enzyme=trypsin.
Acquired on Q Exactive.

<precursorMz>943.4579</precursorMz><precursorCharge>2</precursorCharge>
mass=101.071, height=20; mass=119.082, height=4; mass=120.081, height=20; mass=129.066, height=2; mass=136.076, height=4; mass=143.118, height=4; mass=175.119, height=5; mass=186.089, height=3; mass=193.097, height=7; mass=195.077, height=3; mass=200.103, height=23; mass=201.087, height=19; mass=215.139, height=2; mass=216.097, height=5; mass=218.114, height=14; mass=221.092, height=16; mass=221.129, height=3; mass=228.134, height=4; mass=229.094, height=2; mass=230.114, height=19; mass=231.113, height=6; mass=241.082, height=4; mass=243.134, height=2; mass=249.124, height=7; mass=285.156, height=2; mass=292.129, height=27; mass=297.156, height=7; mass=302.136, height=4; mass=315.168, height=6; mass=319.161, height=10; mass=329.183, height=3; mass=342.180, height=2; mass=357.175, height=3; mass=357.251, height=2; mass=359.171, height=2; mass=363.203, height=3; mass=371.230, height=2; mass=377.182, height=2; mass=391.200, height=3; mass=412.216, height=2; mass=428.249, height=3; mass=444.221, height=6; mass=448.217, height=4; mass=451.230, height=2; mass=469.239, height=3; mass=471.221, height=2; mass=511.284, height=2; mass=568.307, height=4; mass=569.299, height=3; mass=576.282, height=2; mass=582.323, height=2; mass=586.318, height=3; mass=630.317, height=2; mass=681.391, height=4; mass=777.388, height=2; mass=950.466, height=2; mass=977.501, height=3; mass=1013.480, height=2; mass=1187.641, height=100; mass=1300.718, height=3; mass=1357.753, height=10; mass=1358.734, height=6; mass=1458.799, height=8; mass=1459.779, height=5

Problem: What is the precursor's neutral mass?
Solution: The m/z less the proton mass (1.00728), all multiplied by 2, is 1884.901 Da.

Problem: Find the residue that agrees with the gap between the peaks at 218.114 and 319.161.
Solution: Peak-to-peak difference 101.047; matches threonine (T), residue mass 101.048.

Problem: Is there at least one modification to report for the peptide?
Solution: Nope.

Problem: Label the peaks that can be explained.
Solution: [(218.114, "y2+"), (319.161, "y3+"), (221.092, "b2+"), (292.129, "b3+"), (391.200, "b4+"), (448.217, "b5+"), (576.282, "b6+"), (950.466, "b9+"), (200.103, "y2-H2O+"), (201.087, "y2-NH3+"), (302.136, "y3-NH3+"), (193.097, "a2+"), (363.203, "a4+"), (228.134, "AVG internal"), (285.156, "VGQ internal"), (357.175, "NLE internal"), (359.171, "FTQ-H2O internal"), (377.182, "FTQ internal"), (471.221, "NNLE internal"), (101.071, "Imm-Q"), (120.081, "Imm-F"), (136.076, "Imm-Y")]

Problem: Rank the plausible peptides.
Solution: GYAVGQFNLNNLEFTQA
Confidence in the match: 99%

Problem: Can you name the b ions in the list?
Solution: b2, b3, b4, b5, b6 and b9.

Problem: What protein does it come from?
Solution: Probable fructose-bisphosphate aldolase (fbaA, P13243), residues 17 to 33.

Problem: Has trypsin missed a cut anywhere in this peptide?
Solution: None.

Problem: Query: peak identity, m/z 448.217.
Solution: m/z 448.217 represents b5+, namely the first 5 residues (GYAVG), charge 1+.